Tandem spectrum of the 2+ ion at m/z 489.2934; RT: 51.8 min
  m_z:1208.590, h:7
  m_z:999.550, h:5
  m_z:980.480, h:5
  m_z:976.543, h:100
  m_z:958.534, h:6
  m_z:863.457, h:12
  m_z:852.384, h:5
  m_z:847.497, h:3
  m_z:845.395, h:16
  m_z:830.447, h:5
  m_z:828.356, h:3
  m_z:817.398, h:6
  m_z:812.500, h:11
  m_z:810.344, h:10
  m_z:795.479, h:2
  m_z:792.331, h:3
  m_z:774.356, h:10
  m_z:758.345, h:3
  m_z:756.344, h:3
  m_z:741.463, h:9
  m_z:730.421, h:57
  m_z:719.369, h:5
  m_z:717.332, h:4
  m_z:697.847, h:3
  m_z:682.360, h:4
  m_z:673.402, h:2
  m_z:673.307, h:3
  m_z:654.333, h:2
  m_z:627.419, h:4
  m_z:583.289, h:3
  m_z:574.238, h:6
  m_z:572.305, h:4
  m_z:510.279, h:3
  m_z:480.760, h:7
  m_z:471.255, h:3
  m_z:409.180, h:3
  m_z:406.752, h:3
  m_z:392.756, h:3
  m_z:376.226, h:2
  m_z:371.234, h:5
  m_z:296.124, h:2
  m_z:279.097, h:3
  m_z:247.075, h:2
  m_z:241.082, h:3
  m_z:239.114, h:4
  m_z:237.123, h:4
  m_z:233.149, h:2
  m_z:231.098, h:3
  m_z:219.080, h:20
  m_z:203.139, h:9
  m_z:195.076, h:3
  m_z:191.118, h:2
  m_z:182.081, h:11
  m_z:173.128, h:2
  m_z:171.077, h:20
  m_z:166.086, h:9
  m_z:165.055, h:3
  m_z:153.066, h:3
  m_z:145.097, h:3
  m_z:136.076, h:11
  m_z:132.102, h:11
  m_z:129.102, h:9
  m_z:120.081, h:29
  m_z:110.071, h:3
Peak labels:
166.086 y1
237.123 y2
627.419 b6
741.463 b7
371.234 b7++
812.500 b8
406.752 b8++
795.479 b8-NH3
120.081 Imm-F
Candidate peptides:
1. KKLSGLNAF (probable, 90%)
Mods: none
Formula: C45H76N12O12
Monoisotopic mass: 976.5706 Da
Mass error: +1.7 ppm
Matched intensity: 15%
Bond coverage: 3 of 8
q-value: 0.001
Source protein: Methyl-CpG-binding domain protein 3 (MBD3, O95983)
Species: Homo sapiens
Measured neutral mass: 976.572 Da
Probably co-isolated: DMGNRVTAL (2+, m/z 488.75): y1 132.102, y2 203.139, b2 247.075, b5 574.238, b6 673.307, y6 673.402, y7 730.421, b7 774.356, b8 845.395

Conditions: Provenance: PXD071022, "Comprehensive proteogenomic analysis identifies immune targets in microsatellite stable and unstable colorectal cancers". This one is from Homo sapiens. Sample conditions: material: primary tumor tissue (colon); clinical group: colorectal adenocarcinoma; extract: HLA class I peptides (W6/32 immunoprecipitation). These peptides were analyzed without prior protease digestion. Acquisition instrument: Orbitrap Ascend.